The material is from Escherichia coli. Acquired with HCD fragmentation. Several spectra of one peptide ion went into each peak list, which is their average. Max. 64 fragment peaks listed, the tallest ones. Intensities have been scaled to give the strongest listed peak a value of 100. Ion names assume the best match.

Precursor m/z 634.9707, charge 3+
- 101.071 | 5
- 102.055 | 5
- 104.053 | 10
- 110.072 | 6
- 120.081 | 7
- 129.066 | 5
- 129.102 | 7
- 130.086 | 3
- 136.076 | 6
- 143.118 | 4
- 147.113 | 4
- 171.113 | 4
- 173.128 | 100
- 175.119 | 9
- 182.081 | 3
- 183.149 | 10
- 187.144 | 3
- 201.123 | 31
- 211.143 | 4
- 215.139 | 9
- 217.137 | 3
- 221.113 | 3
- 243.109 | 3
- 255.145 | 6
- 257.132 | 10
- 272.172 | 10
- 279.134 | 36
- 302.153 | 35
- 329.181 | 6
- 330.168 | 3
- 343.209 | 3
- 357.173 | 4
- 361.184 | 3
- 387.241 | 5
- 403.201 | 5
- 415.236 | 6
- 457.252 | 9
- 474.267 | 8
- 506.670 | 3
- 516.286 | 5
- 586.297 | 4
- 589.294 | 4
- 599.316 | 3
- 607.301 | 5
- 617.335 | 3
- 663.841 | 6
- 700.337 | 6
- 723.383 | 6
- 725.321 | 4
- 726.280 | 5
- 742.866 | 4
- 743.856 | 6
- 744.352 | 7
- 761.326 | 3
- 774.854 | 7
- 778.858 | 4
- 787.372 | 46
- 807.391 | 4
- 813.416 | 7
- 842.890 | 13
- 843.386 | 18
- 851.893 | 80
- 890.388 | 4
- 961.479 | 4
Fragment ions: imm E (102.055) | a2 (173.128) | y1 (175.119) | b2 (201.123) | y2-NH3 (255.145) | y2 (272.172) | b3 (330.168) | y3 (343.209) | LNE internal (357.173) | y4 (457.252) | y5 (586.297) | y10(2+) (607.301) | y11(2+) (663.841) | y6 (700.337) | y12(2+) (743.856) | y12(2+)+i (744.352) | y13-NH3(2+) (778.858) | y13(2+) (787.372) | y7 (813.416) | y14-H2O(2+) (842.890) | y14-NH3(2+) (843.386) | y14(2+) (851.893)
Peptide call: SLESC(+57.02)IREDLNENAPR
Confidence: confident
Next best: none
Backbone bonds with an ion: 12 of 15 | Protein match: Glutamine--tRNA ligase (glnS, P00962) | Protein positions: 327-342